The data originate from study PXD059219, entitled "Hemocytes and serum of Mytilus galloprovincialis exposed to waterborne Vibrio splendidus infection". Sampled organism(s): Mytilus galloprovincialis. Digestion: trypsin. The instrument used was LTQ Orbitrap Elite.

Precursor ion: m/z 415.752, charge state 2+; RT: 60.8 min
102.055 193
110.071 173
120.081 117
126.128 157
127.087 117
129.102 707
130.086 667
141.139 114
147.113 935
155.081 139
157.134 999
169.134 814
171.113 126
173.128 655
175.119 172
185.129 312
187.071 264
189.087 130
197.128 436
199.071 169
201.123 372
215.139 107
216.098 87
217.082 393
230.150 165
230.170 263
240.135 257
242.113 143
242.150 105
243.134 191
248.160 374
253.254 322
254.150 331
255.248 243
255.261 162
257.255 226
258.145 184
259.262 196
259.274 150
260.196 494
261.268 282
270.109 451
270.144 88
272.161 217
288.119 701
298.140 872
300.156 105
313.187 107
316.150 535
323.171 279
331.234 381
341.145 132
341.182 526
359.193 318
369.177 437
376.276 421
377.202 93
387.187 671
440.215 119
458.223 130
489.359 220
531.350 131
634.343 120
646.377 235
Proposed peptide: LADTVAIK
Assignment confidence: very high, 98%
Competing matches: none close
Mods: none
Formula: C37H67N9O12
Explained intensity: 43%
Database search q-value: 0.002
From protein: Cytosolic nonspecific dipeptidase (MGAL_10B086191, A0A8B6FDT4)
Location: 75-82
Neutral mass: 829.489 Da
Explained peaks:
129.102 → y1-H2O
130.086 → y1-NH3
147.113 → y1
157.134 → a2
185.129 → b2
260.196 → y2
270.109 → internal ADT-H2O
272.161 → a3
288.119 → internal ADT
298.140 → internal DTV-H2O
300.156 → b3
316.150 → internal DTV
331.234 → y3
387.187 → internal ADTV
531.350 → y5
646.377 → y6